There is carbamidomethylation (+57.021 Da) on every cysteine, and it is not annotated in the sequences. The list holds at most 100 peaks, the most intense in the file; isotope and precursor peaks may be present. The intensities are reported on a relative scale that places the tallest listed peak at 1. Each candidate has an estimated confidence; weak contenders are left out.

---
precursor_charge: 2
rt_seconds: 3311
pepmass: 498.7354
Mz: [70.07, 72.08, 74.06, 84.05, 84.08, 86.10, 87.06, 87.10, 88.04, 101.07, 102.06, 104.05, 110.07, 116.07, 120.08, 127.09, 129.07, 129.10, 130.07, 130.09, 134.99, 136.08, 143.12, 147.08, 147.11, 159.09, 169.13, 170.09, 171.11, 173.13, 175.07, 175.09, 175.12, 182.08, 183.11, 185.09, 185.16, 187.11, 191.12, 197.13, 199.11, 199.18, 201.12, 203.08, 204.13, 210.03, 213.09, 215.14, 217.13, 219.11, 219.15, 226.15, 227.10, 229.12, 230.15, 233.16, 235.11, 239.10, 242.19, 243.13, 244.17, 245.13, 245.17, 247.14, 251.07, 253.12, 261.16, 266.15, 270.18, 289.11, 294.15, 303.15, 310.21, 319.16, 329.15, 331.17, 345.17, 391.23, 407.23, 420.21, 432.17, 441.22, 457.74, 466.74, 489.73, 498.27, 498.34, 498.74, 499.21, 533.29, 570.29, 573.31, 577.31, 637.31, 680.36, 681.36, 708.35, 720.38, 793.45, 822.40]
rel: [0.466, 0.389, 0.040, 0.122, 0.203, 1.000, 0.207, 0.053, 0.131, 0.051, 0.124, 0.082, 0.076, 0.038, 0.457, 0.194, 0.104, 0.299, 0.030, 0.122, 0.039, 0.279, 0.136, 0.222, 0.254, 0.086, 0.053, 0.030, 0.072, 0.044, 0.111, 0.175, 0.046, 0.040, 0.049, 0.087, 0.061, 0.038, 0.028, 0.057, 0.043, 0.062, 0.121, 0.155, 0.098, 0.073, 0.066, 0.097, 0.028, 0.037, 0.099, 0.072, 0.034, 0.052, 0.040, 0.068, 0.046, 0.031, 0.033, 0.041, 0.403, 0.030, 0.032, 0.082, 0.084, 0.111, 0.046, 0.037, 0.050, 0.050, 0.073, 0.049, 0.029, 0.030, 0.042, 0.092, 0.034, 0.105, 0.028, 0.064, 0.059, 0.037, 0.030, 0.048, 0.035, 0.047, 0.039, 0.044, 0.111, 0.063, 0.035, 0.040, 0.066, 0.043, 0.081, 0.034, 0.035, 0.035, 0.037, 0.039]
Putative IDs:
#1 SSNMWFPK [almost certain]
Chemical formula: C46H65N11O12S | Precursor mass error: +2.8 ppm | Backbone bonds with an ion: 6 of 7 | From protein: Uncharacterized protein (PLOB_00044627, A0ABN8PKS5) | Position in protein: 82-89 | Taxon: Porites lobata | Residues whose order the peaks leave open: none
Ion assignments:
| m/z | ion |
|---|---|
| 70.07 | imm P |
| 84.08 | imm K-NH3 |
| 87.06 | imm N |
| 104.05 | imm M |
| 120.08 | imm F |
| 129.10 | y1-H2O+ |
| 130.09 | y1-NH3+ |
| 147.08 | a2+ |
| 147.11 | y1+ |
| 159.09 | imm W |
| 175.07 | b2+ |
| 226.15 | y2-H2O+ |
| 244.17 | y2+ |
| 245.17 | y2+ isotope |
| 289.11 | b3+ |
| 391.23 | y3+ |
| 432.17 | internal NMW |
| 489.73 | parent-H2O++ |
| 577.31 | y4+ |
| 708.35 | y5+ |
| 822.40 | y6+ |

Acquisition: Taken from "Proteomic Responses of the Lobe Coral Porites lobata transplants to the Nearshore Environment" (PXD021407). This sample is of Porites lobata origin. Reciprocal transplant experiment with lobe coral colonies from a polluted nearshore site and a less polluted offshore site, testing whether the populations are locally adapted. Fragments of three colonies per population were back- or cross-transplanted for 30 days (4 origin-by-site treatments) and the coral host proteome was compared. Proteins were digested with trypsin. Fragmentation was carried out by HCD, with Q Exactive as the instrument.